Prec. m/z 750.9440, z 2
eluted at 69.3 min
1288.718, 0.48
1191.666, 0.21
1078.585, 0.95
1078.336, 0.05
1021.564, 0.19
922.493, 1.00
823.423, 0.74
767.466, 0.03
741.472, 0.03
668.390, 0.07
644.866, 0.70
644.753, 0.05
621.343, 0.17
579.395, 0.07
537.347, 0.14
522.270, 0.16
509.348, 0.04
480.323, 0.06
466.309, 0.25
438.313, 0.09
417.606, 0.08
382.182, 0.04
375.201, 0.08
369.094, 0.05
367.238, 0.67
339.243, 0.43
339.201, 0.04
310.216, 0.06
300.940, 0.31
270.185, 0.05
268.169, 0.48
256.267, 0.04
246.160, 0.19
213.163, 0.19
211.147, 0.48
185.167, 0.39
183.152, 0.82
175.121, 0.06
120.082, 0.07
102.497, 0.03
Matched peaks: 175.121 is y1 +R, 246.160 is y2 +A, 375.201 is y3 +E, 522.270 is y4 +F, 621.343 is y5 +V, 823.423 is y7 +AM, 922.493 is y8 +V, 1021.564 is y9 +V, 1078.585 is y10 +G, 1191.666 is y11 +L, 1288.718 is y12 +P, 644.866 is y12^2, 213.163 is b2 +IV, 310.216 is b3 +P, 480.323 is b5 +LG, 579.395 is b6 +V, 185.167 is a2, 183.152 is internal PL-CO, 211.147 is internal PL, 268.169 is internal PLG, 270.185 is internal LGV, 367.238 is internal VPLG, 466.309 is internal PLGVV, 537.347 is internal PLGVVA, 120.082 is imm. F
Best match: IVPLGVVAMVFEAR (99%)
Theoretical neutral mass: 1499.8534 Da
Backbone bonds with an ion: 11 of 13

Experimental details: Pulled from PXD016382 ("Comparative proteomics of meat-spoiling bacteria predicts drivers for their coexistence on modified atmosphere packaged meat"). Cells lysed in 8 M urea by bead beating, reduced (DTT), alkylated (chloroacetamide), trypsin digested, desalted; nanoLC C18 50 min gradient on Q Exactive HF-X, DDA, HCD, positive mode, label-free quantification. Sample details: material: bacterial cells; medium: meat simulation medium; time: exponential growth phase. Enzyme used for proteolysis: trypsin. Note that the data were acquired on Q Exactive HF-X with HCD fragmentation.